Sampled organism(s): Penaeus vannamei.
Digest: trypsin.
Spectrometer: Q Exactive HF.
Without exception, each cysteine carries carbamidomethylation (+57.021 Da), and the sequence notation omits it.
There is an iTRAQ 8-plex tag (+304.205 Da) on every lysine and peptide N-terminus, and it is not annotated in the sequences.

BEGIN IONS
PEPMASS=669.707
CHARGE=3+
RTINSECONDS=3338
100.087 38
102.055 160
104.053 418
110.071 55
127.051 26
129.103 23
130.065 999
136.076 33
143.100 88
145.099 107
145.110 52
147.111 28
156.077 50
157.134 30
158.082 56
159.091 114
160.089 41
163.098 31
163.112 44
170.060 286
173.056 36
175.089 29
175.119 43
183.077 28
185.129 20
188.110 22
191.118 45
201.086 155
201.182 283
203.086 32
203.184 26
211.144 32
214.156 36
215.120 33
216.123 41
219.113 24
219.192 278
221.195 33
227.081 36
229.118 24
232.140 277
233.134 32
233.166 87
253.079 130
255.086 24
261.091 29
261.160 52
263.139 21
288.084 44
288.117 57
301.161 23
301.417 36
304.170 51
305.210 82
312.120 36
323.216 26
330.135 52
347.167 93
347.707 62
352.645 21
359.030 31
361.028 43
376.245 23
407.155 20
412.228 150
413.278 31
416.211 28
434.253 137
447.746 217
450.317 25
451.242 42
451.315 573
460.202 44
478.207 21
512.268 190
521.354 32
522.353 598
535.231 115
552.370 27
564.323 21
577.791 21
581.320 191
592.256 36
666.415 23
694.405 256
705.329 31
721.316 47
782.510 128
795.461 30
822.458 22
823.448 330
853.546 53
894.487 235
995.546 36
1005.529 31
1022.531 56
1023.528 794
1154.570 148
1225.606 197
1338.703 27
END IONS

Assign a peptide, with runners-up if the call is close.
EFIEAEMALFAK
Estimated probability: 0.99

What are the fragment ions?
y1: 451.315
y2: 522.353
y4: 782.510
y5: 853.546
b1: 434.253
b2: 581.320
b3: 694.405
b4: 823.448
b5: 894.487
b6: 1023.528
b7: 1154.570
b8: 1225.606
b9: 1338.703
b6-H2O: 1005.529
a3: 666.415
int AL-CO: 157.134
int MA-CO: 175.089
int EA-H2O: 183.077
int AL: 185.129
int FA-CO: 191.118
int EA: 201.086
int MA: 203.086
int FA: 219.113
int FI-CO: 233.166
int EM: 261.091
int FI: 261.160
immonium E: 102.055
immonium M: 104.053
intact tag: 305.210

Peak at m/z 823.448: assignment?
Identity of m/z 823.448: b4 - the first 4 residues (EFIE), charge 1+.